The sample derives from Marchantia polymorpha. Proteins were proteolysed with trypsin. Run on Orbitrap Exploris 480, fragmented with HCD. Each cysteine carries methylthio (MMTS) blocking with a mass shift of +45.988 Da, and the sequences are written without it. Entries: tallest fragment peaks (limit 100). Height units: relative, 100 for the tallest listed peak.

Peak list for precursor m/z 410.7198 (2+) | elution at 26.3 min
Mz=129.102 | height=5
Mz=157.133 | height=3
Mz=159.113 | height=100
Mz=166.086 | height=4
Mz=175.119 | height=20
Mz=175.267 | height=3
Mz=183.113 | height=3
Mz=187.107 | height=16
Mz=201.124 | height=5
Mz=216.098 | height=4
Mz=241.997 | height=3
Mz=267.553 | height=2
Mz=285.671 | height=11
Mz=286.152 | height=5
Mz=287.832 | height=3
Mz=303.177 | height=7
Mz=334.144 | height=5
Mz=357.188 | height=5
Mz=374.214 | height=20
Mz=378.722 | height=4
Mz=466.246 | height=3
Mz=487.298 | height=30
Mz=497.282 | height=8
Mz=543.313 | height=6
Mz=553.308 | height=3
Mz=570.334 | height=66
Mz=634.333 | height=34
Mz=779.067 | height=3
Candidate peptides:
  SVM[+15.9949]LAQR 99%
PTMs: oxidation on M3 | Precursor error: -2.7 ppm | Cleavages seen: 5 of 6 | Protein: Clp R domain-containing protein (AXG93_3988s1100, A0A176VLV1) | Residues: 138-144 | Residues the ladder does not order: S1-V2
Fragment matches: 159.113 a2, 570.334 y5-CH4SO, 634.333 y5, 487.298 y4, 175.119 y1, 374.214 y3, 187.107 b2, 303.177 y2, 357.188 y3-NH3, 334.144 b3, 286.152 y2-NH3, 378.722 parent-CH4SO 2+